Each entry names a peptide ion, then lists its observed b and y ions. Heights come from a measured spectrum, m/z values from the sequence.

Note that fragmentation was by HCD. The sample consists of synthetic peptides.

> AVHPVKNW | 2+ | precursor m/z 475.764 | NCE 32
205.097	30	y1
308.172	100	b3
319.140	17	y2
322.182	11	y5++
390.711	63	y6++
447.235	47	y3
504.293	9	b5
546.303	7	y4
632.388	8	b6
643.356	95	y5

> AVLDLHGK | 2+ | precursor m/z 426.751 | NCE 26
171.113	32	b2
204.134	4	y2
284.197	1	b3
341.193	11	y3
341.698	20	y6++
391.232	10	y7++
399.224	1	b4
454.277	17	y4
569.304	30	y5
682.388	100	y6
781.457	3	y7

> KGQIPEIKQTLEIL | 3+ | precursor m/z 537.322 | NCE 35
132.102	93	y1
186.124	4	b2
245.186	38	y2
314.182	13	b3
427.266	100	b4
511.803	7	b9++
524.319	3	b5
562.327	17	b10++
588.360	1	y5
618.869	10	b11++
653.362	20	b6
683.390	18	b12++
739.932	3	b13++
766.446	37	b7
894.541	11	b8
1022.599	5	b9
1123.647	1	b10

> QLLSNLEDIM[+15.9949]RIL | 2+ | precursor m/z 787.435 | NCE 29
132.102	7	y1
242.150	100	b2
245.186	9	y2
355.234	66	b3
401.287	32	y3
442.266	7	b4
548.323	32	y4
556.309	9	b5
661.407	27	y5
665.345	7	b11++
666.863	4	y11++
669.393	7	b6
721.887	7	b12++
776.433	57	y6
905.476	84	y7
913.463	2	b8
1018.560	34	y8
1132.603	34	y9
1219.635	81	y10
1332.719	59	y11
1445.803	2	y12

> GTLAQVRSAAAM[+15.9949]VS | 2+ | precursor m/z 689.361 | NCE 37
106.050	4	y1
159.076	12	b2
205.118	25	y2
272.160	14	b3
343.198	23	b4
352.154	13	y3
363.716	4	b7++
442.751	7	b9++
471.256	7	b5
478.270	11	b10++
513.788	6	b11++
570.325	5	b6
726.426	18	b7
808.398	12	y8
813.458	9	b8
884.495	27	b9
907.467	13	y9
955.532	54	b10
1026.569	100	b11
1035.525	10	y10
1106.562	10	y11
1173.604	36	b12

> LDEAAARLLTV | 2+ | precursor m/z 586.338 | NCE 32
118.086	17	y1
219.134	64	y2
229.118	86	b2
358.161	23	b3
364.190	14	b7++
429.198	9	b4
601.403	18	y5
672.440	62	y6
727.373	29	b7
743.477	100	y7
814.515	84	y8
840.457	31	b8
943.557	85	y9
953.541	56	b9
1054.589	14	b10
1058.584	67	y10

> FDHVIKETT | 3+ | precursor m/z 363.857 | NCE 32
120.066	75	y1
200.584	4	b3++
221.113	19	y2
263.103	3	b2
350.156	3	y3
400.162	100	b3
414.235	12	y7++
435.229	3	b7++
471.748	13	y8++
478.251	41	y4
499.230	32	b4
591.335	19	y5
612.314	12	b5
690.403	12	y6

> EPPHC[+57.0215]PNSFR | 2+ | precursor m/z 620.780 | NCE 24
175.119	4	y1
227.103	7	b2
322.187	2	y2
324.155	2	b3
409.219	3	y3
459.206	11	y7++
461.214	4	b4
507.732	90	y8++
523.262	2	y4
556.259	100	y9++
620.315	97	y5
780.346	33	y6
917.405	14	y7
1014.457	38	y8

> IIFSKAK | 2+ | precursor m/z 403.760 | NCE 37
147.113	59	y1
218.150	40	y2
227.175	18	b2
290.676	2	y5++
295.189	4	b5++
346.245	35	y3
433.277	49	y4
580.345	100	y5
693.429	23	y6

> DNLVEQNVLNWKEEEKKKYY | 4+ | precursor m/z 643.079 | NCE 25
182.081	18	y1
230.077	100	b2
343.161	45	b3
345.145	8	y2
442.230	8	b4
473.239	5	y3
553.291	5	y12+++
601.334	5	y4
622.830	5	y9++
624.328	11	y14+++
667.014	21	y15+++
710.029	66	y16+++
715.869	11	y10++
743.051	71	y17+++
772.891	24	y11++
780.746	26	y18+++
829.433	61	y12++
878.967	16	y13++
935.989	34	y14++
1000.018	18	y15++
1064.539	16	y16++

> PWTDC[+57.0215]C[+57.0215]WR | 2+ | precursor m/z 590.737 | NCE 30
175.119	12	y1
284.139	34	b2
361.198	3	y2
385.187	4	b3
500.214	2	b4
521.229	4	y3
542.210	2	y7++
681.260	21	y4
796.286	22	y5
897.334	100	y6
1083.413	43	y7

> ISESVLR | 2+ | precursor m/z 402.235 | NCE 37
175.119	51	y1
201.123	8	b2
288.203	12	y2
387.271	7	y3
474.303	49	y4
603.346	34	y5
690.378	100	y6

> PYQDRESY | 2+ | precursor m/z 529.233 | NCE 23
261.123	50	b2
438.696	50	b7++
669.284	25	y5
797.342	100	y6
960.406	50	y7